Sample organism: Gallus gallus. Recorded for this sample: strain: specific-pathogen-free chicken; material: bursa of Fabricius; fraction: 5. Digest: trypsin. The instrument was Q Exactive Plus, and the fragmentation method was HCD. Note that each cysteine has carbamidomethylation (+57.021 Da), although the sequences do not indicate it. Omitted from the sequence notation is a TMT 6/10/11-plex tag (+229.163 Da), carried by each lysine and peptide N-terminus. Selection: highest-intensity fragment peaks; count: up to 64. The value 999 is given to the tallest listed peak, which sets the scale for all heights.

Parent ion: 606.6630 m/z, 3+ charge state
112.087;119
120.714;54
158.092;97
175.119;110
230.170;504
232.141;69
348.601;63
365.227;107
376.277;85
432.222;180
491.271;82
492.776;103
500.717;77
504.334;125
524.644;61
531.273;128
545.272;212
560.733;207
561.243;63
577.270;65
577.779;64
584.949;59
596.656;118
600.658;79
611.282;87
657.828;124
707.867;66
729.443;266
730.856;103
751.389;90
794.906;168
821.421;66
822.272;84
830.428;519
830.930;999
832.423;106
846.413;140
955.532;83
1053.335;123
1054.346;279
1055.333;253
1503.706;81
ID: SSSSERPEPQQK
Conf.: confident
PTMs: only the fixed ones
Monoisotopic mass: 1816.9685 Da
Bond coverage: 7 of 11
Source protein: non-specific serine/threonine protein kinase (SRPK2, A0A8V0Y5U1)
Position in protein: 8-19
Protein's organism: Gallus gallus
Neutral mass: 1816.967 Da
Peak assignments:
112.087 R-NH3 immonium
230.170 intact tag
365.227 y4(2+)
376.277 y1
432.222 b6(2+)
491.271 b3
504.334 y2
545.272 b8(2+)
600.658 p-H2O(3+)
657.828 b10(2+)
707.867 y10(2+)
729.443 y4
751.389 y11(2+)
846.413 b6-NH3
955.532 y6